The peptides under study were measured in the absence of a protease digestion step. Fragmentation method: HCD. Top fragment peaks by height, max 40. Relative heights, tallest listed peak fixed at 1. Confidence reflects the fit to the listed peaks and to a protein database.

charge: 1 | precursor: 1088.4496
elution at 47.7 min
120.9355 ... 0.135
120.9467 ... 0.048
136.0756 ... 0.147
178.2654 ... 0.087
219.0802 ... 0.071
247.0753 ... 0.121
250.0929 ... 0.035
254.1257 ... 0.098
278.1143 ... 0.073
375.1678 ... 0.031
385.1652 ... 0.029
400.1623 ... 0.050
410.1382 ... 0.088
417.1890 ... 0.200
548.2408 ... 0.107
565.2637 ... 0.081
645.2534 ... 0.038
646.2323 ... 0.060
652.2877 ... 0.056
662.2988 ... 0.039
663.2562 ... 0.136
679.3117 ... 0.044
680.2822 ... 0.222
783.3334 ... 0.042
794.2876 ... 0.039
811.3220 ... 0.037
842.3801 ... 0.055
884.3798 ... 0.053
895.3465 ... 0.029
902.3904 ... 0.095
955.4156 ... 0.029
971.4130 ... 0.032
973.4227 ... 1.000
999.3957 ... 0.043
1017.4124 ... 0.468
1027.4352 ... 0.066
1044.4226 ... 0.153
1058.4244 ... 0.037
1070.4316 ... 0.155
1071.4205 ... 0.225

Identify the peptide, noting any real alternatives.
DMYNRMTSA
Conf.: secure

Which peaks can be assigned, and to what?
679.31 is y6, 842.38 is y7, 973.42 is y8, 247.08 is b2, 410.14 is b3, 680.28 is b5, 811.32 is b6, 999.40 is b8, 662.30 is y6-NH3, 955.42 is y8-H2O, 663.26 is b5-NH3, 794.29 is b6-NH3, 895.35 is b7-NH3, 219.08 is a2, 652.29 is a5, 971.41 is a8, 1070.43 is precursor-H2O, 1071.42 is precursor-NH3, 278.11 is internal YN, 136.08 is imm(Y)

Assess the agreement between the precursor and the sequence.
By calculation the m/z is 1088.4499, which means an error of -0.3 ppm.

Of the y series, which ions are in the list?
y6, y7 and y8.

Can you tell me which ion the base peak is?
You are looking at y8 at m/z 973.4227, which corresponds to the last 8 residues (MYNRMTSA), charge 1+.